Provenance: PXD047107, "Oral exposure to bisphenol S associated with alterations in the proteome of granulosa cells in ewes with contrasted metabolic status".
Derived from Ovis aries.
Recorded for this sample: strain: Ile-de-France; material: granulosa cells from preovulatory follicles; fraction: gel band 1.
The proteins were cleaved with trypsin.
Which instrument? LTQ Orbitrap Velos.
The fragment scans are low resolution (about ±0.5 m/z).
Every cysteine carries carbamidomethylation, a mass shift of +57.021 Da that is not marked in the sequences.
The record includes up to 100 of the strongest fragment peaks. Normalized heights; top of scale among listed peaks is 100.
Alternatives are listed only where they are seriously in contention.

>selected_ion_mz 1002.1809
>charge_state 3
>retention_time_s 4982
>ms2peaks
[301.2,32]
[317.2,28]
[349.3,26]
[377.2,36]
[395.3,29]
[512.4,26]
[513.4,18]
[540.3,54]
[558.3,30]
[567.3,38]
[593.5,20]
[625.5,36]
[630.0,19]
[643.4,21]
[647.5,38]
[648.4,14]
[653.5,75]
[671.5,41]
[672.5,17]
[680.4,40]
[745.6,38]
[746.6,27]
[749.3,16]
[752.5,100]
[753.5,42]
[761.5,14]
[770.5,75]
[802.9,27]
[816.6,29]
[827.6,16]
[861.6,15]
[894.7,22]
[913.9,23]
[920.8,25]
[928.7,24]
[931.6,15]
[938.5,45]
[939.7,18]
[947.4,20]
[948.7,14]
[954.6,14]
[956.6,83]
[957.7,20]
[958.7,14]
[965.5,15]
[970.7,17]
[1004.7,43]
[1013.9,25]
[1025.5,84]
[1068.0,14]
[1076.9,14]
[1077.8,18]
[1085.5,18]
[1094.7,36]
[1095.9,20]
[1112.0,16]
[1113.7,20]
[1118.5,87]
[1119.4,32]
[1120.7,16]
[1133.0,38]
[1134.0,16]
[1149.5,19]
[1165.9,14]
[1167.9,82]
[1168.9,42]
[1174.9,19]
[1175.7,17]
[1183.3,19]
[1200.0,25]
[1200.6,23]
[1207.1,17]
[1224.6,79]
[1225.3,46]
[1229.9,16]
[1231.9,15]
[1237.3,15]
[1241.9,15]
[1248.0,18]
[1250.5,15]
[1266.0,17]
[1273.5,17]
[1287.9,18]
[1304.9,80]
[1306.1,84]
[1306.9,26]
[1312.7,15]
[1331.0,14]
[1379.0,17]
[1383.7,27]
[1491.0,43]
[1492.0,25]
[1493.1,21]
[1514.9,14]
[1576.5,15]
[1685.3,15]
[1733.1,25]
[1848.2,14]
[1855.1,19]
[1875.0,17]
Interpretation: EGAHYLVWGVSSDLWGDKPNISYIIGK
Certainty: almost certain
PTMs: none; Molecular formula: C140H206N34O40; Precursor error: +2.6 ppm; Matched intensity: 49%; Cleavages seen: 15 of 26; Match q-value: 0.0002
Matched peaks:
m/z 317.2: y3
m/z 593.5: y5
m/z 680.4: y6
m/z 1004.7: y9
m/z 1133.0: y10
m/z 1248.0: y11
m/z 1304.9: y12
m/z 1491.0: y13
m/z 802.9: y14(2+)
m/z 947.4: y17(2+)
m/z 1025.5: y19(2+)
m/z 1118.5: y20(2+)
m/z 1167.9: y21(2+)
m/z 1224.6: y22(2+)
m/z 1306.1: y23(2+)
m/z 395.3: b4
m/z 558.3: b5
m/z 671.5: b6
m/z 770.5: b7
m/z 956.6: b8
m/z 1514.9: b14
m/z 1207.1: b22(2+)
m/z 1229.9: y11-18
m/z 540.3: b5-18
m/z 752.5: b7-18
m/z 1094.7: b10-18
m/z 1383.7: b13-18
m/z 672.5: b6 iso1
m/z 753.5: b7-18 iso1
m/z 957.7: b8 iso1
m/z 1095.9: b10-18 iso1
m/z 1134.0: y10 iso1
m/z 1492.0: y13 iso1